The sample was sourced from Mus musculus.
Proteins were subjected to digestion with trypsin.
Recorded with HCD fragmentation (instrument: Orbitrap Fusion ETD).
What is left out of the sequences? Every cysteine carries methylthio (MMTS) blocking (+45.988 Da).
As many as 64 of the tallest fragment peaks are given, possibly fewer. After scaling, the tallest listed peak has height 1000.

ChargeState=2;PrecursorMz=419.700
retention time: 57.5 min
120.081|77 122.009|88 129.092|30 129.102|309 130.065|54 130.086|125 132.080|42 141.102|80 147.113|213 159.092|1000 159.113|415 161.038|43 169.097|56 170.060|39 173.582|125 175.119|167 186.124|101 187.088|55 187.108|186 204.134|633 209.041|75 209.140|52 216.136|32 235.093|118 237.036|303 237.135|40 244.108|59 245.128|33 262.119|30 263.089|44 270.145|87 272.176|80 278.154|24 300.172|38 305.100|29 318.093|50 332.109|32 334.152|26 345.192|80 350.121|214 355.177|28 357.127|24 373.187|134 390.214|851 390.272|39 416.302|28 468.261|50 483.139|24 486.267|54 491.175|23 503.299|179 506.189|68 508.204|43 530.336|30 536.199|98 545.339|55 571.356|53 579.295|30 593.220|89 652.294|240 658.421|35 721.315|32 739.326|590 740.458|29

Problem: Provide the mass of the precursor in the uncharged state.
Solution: Applying (m/z − 1.00728) × 2 yields 837.385 Da.

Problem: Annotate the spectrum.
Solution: [(147.113, "y1"), (204.134, "y2"), (390.214, "y3"), (503.299, "y4"), (652.294, "y5"), (739.326, "y6"), (187.108, "b2"), (129.102, "y1-18"), (130.086, "y1-17"), (186.124, "y2-18"), (373.187, "y3-17"), (486.267, "y4-17"), (721.315, "y6-18"), (169.097, "b2-18"), (318.093, "b3-18"), (159.113, "a2"), (209.041, "int SC-28"), (235.093, "int CL-28"), (237.036, "int SC"), (244.108, "int WG"), (263.089, "int CL"), (272.176, "int LW-28"), (300.172, "int LW"), (332.109, "int SCL-18"), (350.121, "int SCL"), (506.189, "int CLWG"), (536.199, "int SCLW"), (159.092, "immonium W")]

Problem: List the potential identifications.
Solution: VSCLWGK
Conf.: 99%
Runners-up: none found

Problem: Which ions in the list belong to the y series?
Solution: y1, y2, y3, y4, y5 and y6.

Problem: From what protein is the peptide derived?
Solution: Hemoglobin subunit beta-1 (Hbb-b1, P02088), residues 12 to 18 (shared; other genes: 3).